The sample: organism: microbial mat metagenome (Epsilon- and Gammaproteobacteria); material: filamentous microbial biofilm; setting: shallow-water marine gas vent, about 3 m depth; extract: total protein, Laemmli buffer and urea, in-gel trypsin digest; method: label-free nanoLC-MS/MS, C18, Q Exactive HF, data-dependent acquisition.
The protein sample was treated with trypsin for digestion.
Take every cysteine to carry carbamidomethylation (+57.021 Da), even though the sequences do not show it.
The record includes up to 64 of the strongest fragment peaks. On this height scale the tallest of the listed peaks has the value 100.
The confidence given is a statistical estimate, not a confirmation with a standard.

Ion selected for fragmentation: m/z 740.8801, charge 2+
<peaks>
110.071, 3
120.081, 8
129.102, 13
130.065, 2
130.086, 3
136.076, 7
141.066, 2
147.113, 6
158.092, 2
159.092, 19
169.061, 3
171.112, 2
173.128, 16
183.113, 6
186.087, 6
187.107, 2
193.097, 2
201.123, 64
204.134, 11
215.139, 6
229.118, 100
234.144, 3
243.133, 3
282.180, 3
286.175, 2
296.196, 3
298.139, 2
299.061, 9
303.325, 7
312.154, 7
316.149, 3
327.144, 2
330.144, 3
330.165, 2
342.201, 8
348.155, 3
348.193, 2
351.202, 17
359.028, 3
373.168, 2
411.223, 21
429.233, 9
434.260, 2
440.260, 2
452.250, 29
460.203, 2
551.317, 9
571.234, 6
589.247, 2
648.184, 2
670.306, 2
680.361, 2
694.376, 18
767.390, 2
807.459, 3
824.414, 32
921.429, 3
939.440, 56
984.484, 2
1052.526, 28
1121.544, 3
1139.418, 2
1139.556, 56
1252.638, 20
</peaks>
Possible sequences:
1. VEISIDGSEVTFGK, 0.99
Modifications: none
Share of listed intensity explained: 77%
Precursor neutral mass: 1479.746 Da
Order taken from the database: V1-E2
Peaks accounted for: 120.081 (Imm-F), 129.102 (y1-H2O), 130.086 (y1-NH3), 147.113 (y1), 187.107 (y2-NH3), 201.123 (a2), 204.134 (y2), 215.139 (internal-EI-CO), 229.118 (b2), 243.133 (internal-EI), 298.139 (internal-SID-H2O), 312.154 (internal-EIS-H2O), 316.149 (internal-SID), 330.165 (internal-EIS), 342.201 (b3), 348.193 (internal-VTF), 351.202 (y3), 373.168 (internal-SIDG), 411.223 (b4-H2O), 429.233 (b4), 452.250 (y4), 551.317 (y5), 680.361 (y6), 767.390 (y7), 824.414 (y8), 921.429 (y9-H2O), 939.440 (y9), 1052.526 (y10), 1121.544 (y11-H2O), 1139.556 (y11), 1252.638 (y12)